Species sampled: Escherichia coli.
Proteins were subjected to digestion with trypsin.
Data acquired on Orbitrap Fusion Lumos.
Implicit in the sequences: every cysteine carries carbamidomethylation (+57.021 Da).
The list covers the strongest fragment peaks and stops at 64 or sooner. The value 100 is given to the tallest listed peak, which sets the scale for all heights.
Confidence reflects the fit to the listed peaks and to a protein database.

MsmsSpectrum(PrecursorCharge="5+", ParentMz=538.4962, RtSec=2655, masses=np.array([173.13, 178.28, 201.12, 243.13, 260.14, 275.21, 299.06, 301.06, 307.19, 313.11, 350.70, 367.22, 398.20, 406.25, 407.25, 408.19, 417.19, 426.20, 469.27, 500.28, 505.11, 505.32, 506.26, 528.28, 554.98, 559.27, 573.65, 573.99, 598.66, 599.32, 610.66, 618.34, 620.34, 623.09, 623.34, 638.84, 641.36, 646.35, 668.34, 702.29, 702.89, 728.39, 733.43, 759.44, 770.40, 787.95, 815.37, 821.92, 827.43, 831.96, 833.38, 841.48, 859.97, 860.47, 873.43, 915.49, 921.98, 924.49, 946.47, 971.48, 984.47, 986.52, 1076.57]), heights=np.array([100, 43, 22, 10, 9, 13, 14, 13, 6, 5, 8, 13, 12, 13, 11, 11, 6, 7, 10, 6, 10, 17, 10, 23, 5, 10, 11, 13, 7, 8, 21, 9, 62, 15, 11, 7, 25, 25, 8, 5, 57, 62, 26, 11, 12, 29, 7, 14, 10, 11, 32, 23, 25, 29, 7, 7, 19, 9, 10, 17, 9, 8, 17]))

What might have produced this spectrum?
SLLREEIEGSGILSKDDIIDVMKK (99%)

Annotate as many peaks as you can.
173.13,a2
620.34,y5
728.39,b6
702.89,y12^2+
787.95,y14^2+
860.47,y16^2+ M+1
733.43,y6
646.35,y11^2+
859.97,y16^2+
528.28,int. LREE
841.48,b7
201.12,b2
921.98,b17^2+
1076.57,y9
505.32,y4
367.22,y6^2+
275.21,y2
573.99,y16^3+ M+1
406.25,y3
759.44,y13^2+
573.65,y16^3+
243.13,int. EI
260.14,int. MK
924.49,y17^2+
915.49,y17-H2O^2+

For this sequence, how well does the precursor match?
The m/z should be 538.4956 in theory, so the error is +1.1 ppm.

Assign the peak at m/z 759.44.
For m/z 759.44, the assignment is y13^2+: the last 13 residues (ILSKDDIIDVMKK), charge 2+.

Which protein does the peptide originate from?
DNA-directed RNA polymerase subunit beta (rpoB, P0A8V4), residues 408 to 431.